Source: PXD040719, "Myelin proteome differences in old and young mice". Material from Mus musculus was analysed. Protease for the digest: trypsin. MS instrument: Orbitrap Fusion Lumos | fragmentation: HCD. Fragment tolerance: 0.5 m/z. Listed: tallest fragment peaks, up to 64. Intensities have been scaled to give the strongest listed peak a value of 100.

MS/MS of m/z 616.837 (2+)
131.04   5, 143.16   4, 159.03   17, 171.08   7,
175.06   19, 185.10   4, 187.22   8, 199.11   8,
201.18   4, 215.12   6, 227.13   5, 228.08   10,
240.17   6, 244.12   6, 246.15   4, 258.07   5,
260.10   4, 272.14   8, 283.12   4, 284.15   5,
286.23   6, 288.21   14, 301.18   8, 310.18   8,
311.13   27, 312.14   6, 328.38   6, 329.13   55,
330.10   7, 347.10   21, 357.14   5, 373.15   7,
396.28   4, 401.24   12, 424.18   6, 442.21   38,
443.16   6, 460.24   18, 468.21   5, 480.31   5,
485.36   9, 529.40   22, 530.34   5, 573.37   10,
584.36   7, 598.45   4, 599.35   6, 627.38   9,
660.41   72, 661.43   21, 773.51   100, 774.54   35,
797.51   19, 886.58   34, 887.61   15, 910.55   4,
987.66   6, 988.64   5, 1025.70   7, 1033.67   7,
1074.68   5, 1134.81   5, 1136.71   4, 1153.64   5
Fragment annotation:
m/z 175.06: y1+
m/z 185.10: b2+
m/z 260.10: a3+
m/z 288.21: y2+ or b3+
m/z 442.21: y4-H2O+
m/z 443.16: y4-H2O+ isotope
m/z 460.24: y4+
m/z 573.37: y5+
m/z 627.38: y6-NH3+
m/z 660.41: b7+
m/z 661.43: b7+ isotope
m/z 773.51: b8+
m/z 774.54: b8+ isotope
Peptide matches:
1) ALCTEAALTALR - 0.85
Elemental formula: C52H93N15O17S | Cleavages seen: 4 of 11 | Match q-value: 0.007 | Organism: Mus musculus | Precursor neutral mass: 1231.659 Da | Order not fixed by the main ion series: A1-L2, C3-A7, T9-L11